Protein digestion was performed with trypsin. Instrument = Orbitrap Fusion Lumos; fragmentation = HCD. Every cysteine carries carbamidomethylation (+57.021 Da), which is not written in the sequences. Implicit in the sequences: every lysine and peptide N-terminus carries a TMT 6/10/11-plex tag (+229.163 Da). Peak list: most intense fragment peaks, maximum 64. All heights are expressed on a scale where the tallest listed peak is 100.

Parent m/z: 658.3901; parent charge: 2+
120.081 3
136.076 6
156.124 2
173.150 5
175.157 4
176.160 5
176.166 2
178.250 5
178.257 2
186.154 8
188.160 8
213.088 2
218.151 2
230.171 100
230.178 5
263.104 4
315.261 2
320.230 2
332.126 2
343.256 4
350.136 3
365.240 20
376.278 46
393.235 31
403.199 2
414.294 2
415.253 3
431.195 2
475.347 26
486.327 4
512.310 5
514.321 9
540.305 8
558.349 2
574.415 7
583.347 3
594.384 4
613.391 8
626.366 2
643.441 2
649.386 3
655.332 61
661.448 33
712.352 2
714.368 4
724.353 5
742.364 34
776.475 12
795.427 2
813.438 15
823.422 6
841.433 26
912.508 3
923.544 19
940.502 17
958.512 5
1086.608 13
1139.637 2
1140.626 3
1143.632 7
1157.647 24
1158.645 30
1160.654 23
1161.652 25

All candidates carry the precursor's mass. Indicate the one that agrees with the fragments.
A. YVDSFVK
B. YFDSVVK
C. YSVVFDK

YFDSVVK (B).

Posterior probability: 0.99
Fragment matches: Imm-F = 120.081; Imm-Y = 136.076; whole tag = 230.171; internal FD = 263.104; internal FDS-18 = 332.126; internal FDS = 350.136; a1 = 365.240; y1 = 376.278; b1 = 393.235; y2 = 475.347; a2 = 512.310; b2 = 540.305; y3 = 574.415; y4-18 = 643.441; precursor-18^2 = 649.386; b3 = 655.332; y4 = 661.448; a4 = 714.368; b4-18 = 724.353; b4 = 742.364; y5 = 776.475; a5 = 813.438; b5-18 = 823.422; b5 = 841.433; a6 = 912.508; y6 = 923.544; b6 = 940.502